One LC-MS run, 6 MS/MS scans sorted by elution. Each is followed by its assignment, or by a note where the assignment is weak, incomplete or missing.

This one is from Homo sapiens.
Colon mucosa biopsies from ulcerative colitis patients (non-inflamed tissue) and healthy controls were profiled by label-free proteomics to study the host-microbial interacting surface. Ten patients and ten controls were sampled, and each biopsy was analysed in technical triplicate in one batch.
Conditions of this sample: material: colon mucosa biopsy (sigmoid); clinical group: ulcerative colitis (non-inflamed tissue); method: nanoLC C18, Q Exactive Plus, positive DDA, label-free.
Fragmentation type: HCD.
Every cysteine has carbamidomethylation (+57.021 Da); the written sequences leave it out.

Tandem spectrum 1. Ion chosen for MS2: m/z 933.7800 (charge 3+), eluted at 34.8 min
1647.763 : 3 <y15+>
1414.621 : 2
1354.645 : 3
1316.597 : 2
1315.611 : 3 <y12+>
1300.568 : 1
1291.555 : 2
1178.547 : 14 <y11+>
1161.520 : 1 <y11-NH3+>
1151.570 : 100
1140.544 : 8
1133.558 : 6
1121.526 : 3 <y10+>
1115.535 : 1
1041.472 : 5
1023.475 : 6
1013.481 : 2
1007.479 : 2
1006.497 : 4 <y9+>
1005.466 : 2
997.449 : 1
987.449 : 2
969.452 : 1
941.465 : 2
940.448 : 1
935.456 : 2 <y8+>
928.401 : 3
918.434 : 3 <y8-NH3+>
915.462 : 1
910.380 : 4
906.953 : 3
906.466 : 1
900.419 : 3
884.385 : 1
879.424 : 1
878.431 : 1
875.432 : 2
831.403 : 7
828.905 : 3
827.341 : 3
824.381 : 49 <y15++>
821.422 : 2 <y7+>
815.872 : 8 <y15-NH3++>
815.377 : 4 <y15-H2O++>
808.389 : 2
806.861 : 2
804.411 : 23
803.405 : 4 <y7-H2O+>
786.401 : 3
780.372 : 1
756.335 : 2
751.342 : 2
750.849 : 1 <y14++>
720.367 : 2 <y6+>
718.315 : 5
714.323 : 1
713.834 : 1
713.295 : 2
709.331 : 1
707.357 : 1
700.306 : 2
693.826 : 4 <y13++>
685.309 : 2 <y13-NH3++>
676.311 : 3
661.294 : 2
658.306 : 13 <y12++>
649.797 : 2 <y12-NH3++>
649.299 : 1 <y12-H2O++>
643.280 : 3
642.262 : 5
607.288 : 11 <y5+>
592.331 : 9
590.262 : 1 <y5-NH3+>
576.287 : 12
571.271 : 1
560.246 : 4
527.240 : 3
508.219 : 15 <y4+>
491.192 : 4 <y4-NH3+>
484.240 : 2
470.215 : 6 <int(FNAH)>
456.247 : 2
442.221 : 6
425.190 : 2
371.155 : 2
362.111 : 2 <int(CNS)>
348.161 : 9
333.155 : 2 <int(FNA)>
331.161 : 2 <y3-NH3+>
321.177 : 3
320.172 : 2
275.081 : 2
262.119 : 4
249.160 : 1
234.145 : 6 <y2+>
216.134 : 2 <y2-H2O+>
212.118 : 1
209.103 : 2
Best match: NLCLHFNPRFNAHGDANTIVCNSK
Est. probability: 0.99
Modifications: only the fixed ones
Bond coverage: 13 of 23
Order not fixed by the main ion series: N1-R9, C21-N22, S23-K24

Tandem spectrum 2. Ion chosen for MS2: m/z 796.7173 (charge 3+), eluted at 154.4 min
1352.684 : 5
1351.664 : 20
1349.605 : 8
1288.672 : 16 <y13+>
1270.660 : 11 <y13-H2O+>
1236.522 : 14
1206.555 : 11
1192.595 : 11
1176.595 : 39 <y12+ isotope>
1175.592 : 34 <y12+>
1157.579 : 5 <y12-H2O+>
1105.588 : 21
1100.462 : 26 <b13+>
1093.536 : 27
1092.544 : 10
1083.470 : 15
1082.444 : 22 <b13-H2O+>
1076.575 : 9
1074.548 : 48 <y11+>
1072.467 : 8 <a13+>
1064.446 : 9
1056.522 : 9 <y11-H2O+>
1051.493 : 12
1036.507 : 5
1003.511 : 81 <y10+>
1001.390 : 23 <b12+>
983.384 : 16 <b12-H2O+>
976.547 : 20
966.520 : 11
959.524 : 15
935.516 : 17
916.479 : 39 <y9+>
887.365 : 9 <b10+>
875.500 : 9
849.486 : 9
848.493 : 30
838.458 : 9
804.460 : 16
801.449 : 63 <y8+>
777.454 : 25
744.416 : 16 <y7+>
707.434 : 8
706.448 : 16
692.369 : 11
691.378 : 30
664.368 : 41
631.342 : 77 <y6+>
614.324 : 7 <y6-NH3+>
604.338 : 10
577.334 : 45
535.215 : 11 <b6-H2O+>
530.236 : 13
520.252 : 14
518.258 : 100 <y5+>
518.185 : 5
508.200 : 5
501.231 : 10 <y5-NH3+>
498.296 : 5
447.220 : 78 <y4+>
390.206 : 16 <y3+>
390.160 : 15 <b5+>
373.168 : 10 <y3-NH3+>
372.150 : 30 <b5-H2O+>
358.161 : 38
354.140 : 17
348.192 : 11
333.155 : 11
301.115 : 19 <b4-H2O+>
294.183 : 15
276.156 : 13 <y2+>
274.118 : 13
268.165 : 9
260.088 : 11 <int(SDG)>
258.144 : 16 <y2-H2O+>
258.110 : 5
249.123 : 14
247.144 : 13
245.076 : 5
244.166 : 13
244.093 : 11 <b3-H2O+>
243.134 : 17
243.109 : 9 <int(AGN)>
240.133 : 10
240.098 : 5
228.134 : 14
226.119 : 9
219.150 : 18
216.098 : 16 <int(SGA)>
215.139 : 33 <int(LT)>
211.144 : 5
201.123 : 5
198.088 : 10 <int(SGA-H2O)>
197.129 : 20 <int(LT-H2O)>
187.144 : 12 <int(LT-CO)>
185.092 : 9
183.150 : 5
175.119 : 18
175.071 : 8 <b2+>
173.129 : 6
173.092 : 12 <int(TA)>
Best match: SSSGAYGGGYGGVLTASDGLLAGNEK
Est. probability: 0.99
Modifications: none
Bond coverage: 16 of 25
Order not fixed by the main ion series: S3-A5, Y6-Y10, E25-K26

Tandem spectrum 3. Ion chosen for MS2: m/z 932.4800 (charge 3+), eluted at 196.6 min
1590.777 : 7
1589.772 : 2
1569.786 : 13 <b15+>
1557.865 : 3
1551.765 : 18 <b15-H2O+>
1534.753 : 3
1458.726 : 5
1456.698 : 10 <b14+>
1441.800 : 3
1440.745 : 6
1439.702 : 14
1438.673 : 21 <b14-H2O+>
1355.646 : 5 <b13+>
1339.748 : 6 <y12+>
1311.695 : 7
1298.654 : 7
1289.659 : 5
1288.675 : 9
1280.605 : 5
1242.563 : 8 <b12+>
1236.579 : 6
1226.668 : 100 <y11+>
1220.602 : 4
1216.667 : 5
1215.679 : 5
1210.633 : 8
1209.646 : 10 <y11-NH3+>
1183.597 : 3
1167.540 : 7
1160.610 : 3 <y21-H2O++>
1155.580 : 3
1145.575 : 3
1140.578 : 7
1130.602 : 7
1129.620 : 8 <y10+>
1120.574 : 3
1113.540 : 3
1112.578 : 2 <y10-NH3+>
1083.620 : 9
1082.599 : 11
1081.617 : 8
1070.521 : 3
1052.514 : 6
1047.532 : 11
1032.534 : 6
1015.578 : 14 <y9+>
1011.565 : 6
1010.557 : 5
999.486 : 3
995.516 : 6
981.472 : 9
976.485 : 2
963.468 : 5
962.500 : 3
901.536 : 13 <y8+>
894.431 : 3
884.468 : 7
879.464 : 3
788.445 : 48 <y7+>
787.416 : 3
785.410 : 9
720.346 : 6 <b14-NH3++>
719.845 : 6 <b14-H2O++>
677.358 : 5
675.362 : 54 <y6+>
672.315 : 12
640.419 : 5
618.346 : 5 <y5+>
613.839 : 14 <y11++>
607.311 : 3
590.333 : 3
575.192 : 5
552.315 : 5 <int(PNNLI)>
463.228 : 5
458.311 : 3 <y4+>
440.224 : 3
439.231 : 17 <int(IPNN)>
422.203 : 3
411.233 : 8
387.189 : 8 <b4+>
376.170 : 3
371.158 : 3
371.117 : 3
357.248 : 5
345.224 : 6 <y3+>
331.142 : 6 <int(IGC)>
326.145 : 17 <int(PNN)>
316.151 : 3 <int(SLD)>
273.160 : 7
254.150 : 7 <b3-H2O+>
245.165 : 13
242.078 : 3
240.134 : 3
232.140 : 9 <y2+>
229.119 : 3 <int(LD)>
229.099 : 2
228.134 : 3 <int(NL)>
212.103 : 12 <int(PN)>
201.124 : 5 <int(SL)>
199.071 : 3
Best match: ASLDASTQTTHELTIPNNLIGCIIGR
Est. probability: 0.99
Modifications: only the fixed ones
Bond coverage: 14 of 25
Order not fixed by the main ion series: A1-D4, A5-E12, G25-R26

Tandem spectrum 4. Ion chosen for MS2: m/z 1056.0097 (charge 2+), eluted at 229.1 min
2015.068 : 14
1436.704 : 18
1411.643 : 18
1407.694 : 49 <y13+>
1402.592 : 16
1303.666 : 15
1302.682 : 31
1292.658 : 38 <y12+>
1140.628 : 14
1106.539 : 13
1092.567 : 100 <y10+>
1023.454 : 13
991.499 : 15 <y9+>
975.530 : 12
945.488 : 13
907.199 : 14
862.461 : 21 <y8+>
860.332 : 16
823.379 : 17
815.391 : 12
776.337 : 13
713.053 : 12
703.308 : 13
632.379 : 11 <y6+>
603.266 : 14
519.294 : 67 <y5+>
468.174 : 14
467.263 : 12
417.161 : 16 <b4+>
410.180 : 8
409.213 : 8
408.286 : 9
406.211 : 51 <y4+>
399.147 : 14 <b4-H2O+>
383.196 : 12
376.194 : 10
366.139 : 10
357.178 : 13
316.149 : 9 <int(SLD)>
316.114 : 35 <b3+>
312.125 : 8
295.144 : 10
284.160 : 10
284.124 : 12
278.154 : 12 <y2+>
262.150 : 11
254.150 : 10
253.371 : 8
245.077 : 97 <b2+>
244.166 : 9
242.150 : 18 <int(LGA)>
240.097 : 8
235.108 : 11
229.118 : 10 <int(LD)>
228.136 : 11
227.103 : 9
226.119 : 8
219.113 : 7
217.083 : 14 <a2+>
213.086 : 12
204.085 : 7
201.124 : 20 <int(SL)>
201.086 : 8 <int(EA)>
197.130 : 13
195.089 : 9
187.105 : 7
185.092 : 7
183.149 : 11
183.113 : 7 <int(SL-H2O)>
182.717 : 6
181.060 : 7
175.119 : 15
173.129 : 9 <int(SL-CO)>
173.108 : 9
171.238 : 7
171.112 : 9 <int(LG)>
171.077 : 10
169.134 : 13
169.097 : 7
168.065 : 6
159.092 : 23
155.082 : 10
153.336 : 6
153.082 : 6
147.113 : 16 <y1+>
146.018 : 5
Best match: DEATSSLDSITEETILGAMK
Est. probability: 0.99
Modifications: none
Bond coverage: 13 of 19
Order not fixed by the main ion series: D1-E2, S5-L7, S9-I10, E13-T14, G17-A18

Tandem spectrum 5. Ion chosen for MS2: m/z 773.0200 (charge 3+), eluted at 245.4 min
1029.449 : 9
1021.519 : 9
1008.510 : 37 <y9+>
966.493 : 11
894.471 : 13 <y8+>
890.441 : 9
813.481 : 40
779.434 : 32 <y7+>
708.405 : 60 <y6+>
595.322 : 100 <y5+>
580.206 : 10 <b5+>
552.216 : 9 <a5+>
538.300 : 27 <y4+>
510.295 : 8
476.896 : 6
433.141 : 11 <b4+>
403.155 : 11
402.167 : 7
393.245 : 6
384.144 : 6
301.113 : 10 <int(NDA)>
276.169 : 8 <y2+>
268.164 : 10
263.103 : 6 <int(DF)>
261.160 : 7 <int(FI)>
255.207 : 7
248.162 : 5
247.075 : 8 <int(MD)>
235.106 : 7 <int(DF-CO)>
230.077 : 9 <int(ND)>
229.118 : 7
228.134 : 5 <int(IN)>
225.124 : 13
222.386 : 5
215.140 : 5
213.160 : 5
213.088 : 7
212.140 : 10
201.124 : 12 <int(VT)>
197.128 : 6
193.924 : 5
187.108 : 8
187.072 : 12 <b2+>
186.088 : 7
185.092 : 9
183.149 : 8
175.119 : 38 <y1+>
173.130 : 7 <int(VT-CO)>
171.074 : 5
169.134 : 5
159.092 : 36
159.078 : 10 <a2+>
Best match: DAMDFINDATDVNDALGYVTR picked at isotope +1
Est. probability: 0.80
Not ruled out: DAMDFIN(+0.98)DATDVNDALGYVTR 0.10
The extra dalton could be deamidation or an isotope peak.

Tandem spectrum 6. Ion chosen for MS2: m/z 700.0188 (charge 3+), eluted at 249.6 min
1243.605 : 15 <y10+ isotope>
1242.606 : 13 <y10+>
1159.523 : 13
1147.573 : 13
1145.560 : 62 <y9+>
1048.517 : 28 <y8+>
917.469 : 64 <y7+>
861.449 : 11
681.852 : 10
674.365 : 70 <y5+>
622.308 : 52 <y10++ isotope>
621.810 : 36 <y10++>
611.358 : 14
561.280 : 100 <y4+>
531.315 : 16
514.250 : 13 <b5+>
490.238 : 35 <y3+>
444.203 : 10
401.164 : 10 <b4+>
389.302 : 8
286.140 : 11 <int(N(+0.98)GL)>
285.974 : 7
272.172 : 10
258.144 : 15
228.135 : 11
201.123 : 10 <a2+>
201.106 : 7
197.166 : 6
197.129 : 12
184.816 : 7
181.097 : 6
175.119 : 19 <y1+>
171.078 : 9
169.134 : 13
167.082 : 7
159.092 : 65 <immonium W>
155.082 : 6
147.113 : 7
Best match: LDN(+0.98)GLLQTPPMGWLAWER
Est. probability: 0.99
Modifications: deamidation on N3
Bond coverage: 10 of 17
Order not fixed by the main ion series: L1-G4, L6-T8, G12-W13, W16-E17